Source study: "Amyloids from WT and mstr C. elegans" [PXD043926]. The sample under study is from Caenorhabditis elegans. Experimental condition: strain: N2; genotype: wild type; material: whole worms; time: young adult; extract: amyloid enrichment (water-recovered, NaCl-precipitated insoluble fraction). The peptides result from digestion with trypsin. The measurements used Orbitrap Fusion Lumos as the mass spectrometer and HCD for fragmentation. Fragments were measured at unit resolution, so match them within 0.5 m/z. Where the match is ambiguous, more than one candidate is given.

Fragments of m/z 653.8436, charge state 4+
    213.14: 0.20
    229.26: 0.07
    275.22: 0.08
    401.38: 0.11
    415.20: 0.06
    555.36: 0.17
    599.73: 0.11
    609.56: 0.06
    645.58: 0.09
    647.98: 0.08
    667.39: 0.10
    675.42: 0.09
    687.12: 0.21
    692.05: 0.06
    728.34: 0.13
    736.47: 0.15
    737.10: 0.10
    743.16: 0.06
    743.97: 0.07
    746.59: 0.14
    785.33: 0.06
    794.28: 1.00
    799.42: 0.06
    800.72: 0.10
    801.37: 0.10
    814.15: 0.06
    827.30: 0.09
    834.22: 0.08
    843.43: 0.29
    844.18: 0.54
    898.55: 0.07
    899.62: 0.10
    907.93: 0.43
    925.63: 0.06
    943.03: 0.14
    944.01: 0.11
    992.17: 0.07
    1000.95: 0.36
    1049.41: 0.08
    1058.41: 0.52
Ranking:
1. LVGDLDDAQVDVERANGVASALEKK - 99%
Chemical formula: C110H186N32O41 | Calculated monoisotopic mass: 2611.3453 Da | Error: -0.0 ppm | Share of listed intensity explained: 62% | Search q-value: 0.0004 | From protein: Myosin-4 (unc-54, P02566) | Protein positions: 1430-1454 | Species: Caenorhabditis elegans | Neutral mass: 2611.345 Da
Explained peaks: b(2)+ 213.14 | y(2)+ 275.22 | y(19)+++ 667.39 | y(6)+ 675.42 | y(13)++ 687.12 | b(7)+ 728.34 | y(14)++ 736.47 | y(7)+ 746.59 | y(15)++ 794.28 | b(8)+ 799.42 | y(16)++ 843.43 | y(17)-H2O++ 898.55 | y(17)++ 907.93 | y(18)++ 943.03 | y(19)++ 1000.95 | y(20)++ 1058.41